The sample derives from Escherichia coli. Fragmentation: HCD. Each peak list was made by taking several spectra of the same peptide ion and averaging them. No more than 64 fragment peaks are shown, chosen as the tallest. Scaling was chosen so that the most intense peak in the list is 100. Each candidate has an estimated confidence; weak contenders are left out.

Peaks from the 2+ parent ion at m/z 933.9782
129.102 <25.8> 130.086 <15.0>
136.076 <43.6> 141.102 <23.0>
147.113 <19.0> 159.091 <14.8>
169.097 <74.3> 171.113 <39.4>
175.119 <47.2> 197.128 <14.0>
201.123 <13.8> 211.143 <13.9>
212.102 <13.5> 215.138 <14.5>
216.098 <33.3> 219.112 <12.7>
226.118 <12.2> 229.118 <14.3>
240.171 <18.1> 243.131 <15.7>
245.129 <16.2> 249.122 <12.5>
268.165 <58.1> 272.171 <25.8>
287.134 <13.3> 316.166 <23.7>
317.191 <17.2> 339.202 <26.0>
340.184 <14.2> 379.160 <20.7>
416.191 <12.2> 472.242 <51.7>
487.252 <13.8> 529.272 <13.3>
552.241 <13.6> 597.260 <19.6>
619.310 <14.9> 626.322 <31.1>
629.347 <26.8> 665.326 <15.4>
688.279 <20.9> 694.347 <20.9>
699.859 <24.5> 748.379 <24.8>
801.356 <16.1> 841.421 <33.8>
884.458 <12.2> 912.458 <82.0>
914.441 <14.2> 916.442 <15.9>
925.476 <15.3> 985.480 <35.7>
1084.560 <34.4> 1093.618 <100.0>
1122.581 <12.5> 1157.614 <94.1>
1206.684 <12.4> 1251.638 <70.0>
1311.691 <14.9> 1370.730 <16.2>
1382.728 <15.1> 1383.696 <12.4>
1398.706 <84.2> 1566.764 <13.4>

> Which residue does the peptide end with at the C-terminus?
Arginine (R).

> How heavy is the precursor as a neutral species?
Using (m/z − 1.00728) × 2, the mass is 1865.942 Da.

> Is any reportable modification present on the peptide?
Yes. Reportable: carbamidomethylation on C15.

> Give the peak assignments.
ion	m/z
a2	171.113
y1	175.119
y2-17	287.134
y5	688.279
y6	801.356
y7	914.441
p-17(2+)	925.476
y8	985.480
y9	1084.560
y11	1311.691
y12	1382.728

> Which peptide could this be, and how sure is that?
PTGTQANLVALLSHC(cam)ER
ID confidence: 99%